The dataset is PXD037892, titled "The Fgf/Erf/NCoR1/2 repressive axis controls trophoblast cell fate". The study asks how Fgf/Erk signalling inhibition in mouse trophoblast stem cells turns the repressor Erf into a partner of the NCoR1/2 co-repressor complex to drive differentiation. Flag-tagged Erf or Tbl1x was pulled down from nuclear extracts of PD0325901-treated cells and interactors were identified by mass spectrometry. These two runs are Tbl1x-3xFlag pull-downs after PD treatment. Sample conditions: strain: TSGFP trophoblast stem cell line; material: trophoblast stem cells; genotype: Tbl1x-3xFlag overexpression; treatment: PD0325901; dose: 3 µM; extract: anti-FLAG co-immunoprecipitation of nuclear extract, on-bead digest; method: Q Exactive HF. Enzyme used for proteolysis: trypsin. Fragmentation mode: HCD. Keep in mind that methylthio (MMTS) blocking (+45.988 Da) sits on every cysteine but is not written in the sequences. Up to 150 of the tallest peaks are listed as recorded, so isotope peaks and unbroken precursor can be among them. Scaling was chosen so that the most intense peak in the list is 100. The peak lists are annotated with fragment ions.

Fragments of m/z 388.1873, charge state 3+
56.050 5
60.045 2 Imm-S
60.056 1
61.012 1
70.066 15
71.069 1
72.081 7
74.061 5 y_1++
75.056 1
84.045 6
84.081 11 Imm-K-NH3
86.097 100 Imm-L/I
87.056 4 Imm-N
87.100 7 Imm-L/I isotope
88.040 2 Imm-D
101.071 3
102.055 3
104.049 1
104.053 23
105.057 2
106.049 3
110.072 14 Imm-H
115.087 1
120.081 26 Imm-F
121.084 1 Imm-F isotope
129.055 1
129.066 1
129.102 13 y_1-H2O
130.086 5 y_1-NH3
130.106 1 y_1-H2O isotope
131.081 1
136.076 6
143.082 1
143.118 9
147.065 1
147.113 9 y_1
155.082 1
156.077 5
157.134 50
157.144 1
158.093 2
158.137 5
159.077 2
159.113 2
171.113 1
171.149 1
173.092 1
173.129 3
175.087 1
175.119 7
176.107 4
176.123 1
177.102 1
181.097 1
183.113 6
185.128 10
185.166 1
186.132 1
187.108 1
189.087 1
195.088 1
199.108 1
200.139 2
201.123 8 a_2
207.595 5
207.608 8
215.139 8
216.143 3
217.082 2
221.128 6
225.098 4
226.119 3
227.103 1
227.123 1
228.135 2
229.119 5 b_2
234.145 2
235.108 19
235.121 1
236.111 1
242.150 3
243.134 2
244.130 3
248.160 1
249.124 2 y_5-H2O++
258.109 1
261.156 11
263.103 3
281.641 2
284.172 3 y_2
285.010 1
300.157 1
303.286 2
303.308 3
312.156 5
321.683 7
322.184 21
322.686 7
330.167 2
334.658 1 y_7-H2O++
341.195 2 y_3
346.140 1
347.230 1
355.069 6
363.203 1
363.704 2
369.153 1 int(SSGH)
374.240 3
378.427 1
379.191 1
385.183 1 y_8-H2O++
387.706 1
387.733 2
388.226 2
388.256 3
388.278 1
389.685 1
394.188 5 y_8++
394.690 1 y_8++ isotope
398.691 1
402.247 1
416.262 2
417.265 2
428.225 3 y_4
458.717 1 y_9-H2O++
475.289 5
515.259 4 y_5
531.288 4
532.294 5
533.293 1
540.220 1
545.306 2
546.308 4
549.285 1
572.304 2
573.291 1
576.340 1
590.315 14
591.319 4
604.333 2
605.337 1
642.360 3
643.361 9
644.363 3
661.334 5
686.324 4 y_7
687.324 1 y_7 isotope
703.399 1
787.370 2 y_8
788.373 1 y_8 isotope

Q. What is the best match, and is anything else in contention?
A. LDFTGNSSGHK
Reliability: 99%

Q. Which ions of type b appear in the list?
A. b2.